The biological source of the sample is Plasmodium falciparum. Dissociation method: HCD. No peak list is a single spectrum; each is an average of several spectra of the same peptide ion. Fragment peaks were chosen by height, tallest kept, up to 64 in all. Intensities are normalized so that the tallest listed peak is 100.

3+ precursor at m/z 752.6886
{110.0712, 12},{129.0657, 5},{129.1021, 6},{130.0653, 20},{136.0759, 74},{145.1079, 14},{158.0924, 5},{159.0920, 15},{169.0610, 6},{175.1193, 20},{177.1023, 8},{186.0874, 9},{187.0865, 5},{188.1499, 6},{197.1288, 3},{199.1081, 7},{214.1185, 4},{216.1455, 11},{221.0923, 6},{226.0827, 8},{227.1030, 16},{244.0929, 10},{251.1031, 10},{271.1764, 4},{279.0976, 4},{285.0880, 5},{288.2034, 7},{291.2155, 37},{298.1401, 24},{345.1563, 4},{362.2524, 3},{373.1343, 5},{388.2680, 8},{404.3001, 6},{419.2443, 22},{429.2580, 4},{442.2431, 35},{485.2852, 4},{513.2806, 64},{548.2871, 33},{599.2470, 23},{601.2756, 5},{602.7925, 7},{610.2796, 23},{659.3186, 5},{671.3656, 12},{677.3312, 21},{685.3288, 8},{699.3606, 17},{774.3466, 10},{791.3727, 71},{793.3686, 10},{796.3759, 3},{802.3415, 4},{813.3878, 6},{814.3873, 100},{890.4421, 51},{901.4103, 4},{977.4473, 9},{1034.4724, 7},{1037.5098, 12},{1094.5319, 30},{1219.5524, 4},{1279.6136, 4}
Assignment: [iTRAQ4plex]-APEAWDYGQGFVNEEMIR (0.99)
Molecular formula: C98[13C]3H146N25[15N]O31S
Theoretical neutral mass: 2255.0439 Da
Intensity explained: 81%
Backbone bonds with an ion: 16 of 17
Fragment matches: b6 814.3873; immonium Y 136.0759; y6 791.3727; b4 513.2806; y7 890.4421; b3 442.2431; y4 548.2871; y9 1094.5319; int. PEA 298.1401; int. PEAWD 599.2470; y3 419.2443; y5 677.3312; y1 175.1193; b5 699.3606; int. PE 227.1030; immonium W 159.0920; tag ion 145.1079; y8 1037.5098; a5 671.3656; b1 216.1455; int. DY-CO 251.1031; y6-NH3 774.3466; int. NE 244.0929; b7 977.4473; int. GQ 186.0874; int. NE-H2O 226.0827; y2 288.2034; int. PE-CO 199.1081; b8 1034.4724; y10-H2O++ 602.7925; a1 188.1499; int. YG 221.0923; y5-H2O 659.3186; int. NEE 373.1343; y1-NH3 158.0924; int. DY 279.0976; y11 1279.6136; y2-NH3 271.1764; b10 1219.5524; int. VN 214.1185; a4 485.2852; b6-H2O 796.3759